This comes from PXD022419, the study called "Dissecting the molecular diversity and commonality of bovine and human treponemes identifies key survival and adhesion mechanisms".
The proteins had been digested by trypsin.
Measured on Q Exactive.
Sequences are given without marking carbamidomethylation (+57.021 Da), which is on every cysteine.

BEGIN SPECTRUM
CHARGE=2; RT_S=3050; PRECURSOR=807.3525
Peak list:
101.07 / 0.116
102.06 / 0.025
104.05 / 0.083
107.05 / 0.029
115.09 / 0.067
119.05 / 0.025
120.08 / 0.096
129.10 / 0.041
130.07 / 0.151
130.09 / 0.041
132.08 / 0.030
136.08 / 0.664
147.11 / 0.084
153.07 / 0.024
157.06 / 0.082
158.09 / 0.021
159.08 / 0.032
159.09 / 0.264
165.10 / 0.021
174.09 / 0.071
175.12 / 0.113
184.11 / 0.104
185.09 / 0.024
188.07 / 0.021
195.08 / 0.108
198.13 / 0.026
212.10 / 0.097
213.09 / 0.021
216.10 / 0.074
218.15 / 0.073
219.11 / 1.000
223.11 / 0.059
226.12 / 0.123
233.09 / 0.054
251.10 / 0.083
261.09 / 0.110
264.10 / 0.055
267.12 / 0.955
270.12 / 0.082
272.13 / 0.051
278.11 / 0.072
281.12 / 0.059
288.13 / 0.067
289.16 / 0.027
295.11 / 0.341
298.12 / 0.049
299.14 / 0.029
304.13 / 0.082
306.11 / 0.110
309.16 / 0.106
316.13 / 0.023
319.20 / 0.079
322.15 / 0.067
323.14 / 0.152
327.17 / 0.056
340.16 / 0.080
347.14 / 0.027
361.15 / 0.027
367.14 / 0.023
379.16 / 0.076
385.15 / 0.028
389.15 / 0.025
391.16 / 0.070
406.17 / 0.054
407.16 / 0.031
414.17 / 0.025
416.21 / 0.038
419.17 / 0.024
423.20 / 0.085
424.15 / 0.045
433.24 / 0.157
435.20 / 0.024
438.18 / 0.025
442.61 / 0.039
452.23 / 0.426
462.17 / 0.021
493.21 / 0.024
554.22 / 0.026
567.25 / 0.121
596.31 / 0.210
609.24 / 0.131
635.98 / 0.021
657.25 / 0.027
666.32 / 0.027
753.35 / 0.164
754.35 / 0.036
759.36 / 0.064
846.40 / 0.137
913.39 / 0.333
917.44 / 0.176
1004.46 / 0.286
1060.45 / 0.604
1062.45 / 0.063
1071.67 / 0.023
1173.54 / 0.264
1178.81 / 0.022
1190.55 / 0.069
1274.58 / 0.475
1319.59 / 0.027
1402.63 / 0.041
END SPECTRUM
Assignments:
- immonium E, 102.06
- immonium M, 104.05
- y1-H2O+, 129.10
- y1-NH3+, 130.09
- immonium Y, 136.08
- y1+, 147.11
- immonium W, 159.09
- y2+, 218.15
- a2+, 267.12
- b2+, 295.11
- y3+, 319.20
- internal-YNT-H2O, 361.15
- internal-YNT, 379.16
- y4-NH3+, 416.21
- b3+, 424.15
- y4+, 433.24
- y5+, 596.31
- y6+, 759.36
- y7+, 846.40
- y8+, 917.44
- y9+, 1004.46
- y10+, 1190.55
- y11+, 1319.59
Peptide matches:
* YMEWSASYYNTAK (prob. 99%)
Modifications: none; Molecular formula: C74H100N16O23S; Theoretical neutral mass: 1612.6868 Da; Backbone bonds with an ion: 11 of 12; Neutral mass: 1612.690 Da; Order not fixed by the main ion series: Y1-M2
Likely interfering peptide: NPQTLFCSVDYNR (2+, m/z 807.38): y1+ 175.12, b2+ 212.10, y2+ 289.16, b3+ 340.16, y3+ 452.23, y4+ 567.25, y5+ 666.32, y6+ 753.35, y7+ 913.39, y8+ 1060.45, y9+ 1173.54, y10+ 1274.58